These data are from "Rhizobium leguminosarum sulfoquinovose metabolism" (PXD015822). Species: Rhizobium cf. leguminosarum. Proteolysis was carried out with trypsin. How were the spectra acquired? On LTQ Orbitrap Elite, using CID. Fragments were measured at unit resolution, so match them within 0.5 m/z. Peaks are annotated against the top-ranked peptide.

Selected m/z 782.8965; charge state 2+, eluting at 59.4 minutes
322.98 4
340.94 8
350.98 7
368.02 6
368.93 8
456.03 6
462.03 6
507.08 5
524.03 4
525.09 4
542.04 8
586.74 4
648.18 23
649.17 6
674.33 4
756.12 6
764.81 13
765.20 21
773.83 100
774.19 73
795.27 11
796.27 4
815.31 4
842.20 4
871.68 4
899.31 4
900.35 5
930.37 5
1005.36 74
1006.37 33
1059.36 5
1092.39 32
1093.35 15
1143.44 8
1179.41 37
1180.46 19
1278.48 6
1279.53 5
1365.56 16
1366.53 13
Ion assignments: y(4) 462.03 | y(6) 648.18 | y(7) 795.27 | y(9) 1005.36 | y(10) 1092.39 | y(11) 1179.41 | y(12) 1278.48 | y(13) 1365.56 | y(13)-H2O^2 674.33 | b(4)-H2O 368.02 | b(4)-NH3 368.93 | b(5)-NH3 456.03 | b(6)-H2O 542.04 | b(9)-H2O 899.31 | b(9)-NH3 900.35 | parent-H2O^2 773.83 | y(6) M+1 649.17 | y(7) M+1 796.27 | y(9) M+1 1006.37 | y(10) M+1 1093.35 | y(11) M+1 1180.46 | y(12) M+1 1279.53 | y(13) M+1 1366.53
Likeliest peptide: QASVSSPLFGEDISK
Probability: 99%
Backbone bonds with an ion: 8 of 14 | Order not shown by the fragments: Q1-A2, P7-L8, G10-E11, D12-K15